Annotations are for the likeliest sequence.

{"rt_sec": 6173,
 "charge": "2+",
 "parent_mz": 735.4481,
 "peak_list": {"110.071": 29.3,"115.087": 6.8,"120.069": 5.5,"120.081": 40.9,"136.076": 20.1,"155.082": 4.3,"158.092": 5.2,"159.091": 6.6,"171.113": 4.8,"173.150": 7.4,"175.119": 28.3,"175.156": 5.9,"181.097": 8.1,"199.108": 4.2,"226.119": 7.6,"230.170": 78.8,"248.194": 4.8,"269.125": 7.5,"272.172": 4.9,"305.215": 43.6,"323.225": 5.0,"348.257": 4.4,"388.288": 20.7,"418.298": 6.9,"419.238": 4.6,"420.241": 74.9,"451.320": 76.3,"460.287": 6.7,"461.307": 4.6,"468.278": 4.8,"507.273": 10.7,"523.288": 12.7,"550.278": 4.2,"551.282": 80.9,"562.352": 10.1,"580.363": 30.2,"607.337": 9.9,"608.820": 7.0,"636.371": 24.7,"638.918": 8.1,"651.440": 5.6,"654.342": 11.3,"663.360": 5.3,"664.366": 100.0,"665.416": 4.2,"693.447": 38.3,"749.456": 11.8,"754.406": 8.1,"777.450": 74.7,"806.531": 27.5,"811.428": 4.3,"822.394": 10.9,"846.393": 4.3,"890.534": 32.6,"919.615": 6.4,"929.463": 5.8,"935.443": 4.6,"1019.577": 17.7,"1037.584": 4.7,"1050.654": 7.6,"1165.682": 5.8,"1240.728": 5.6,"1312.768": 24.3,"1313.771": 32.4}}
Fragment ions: 664.366 -> b3; 551.282 -> b2; 451.320 -> y1; 420.241 -> b1; 777.450 -> b4; 305.215 -> cleaved tag; 693.447 -> y3; 890.534 -> b5; 580.363 -> y2; 806.531 -> y4; 636.371 -> a3; 1019.577 -> b6; 523.288 -> a2; 749.456 -> a4; 562.352 -> y2-H2O; 1050.654 -> y6; 919.615 -> y5
Plausible peptides:
1. (+304.21)-DMIILEK(+304.21), 0.99
Modified residues: a TMTpro tag on the N-terminus and a TMTpro tag on K7; Formula: C54[13C]14H118N10[15N]4O18S; Calculated mass: 1468.8820 Da; Bonds covered: 6 of 6; From protein: Mitochondrial calcium uniporter regulator 1 (MCUR1, Q96AQ8); Residues: 230-236; Taxon: Homo sapiens; Neutral mass: 1468.882 Da; Order not fixed by the main ion series: none

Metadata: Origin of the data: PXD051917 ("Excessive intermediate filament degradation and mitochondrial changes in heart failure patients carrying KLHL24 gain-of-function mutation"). The sample was sourced from Homo sapiens. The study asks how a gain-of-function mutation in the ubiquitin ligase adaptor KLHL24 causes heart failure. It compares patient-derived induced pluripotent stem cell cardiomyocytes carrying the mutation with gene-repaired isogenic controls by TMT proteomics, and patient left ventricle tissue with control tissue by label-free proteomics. Digested with trypsin. Acquisition details: instrument Orbitrap Exploris 480, fragmentation HCD.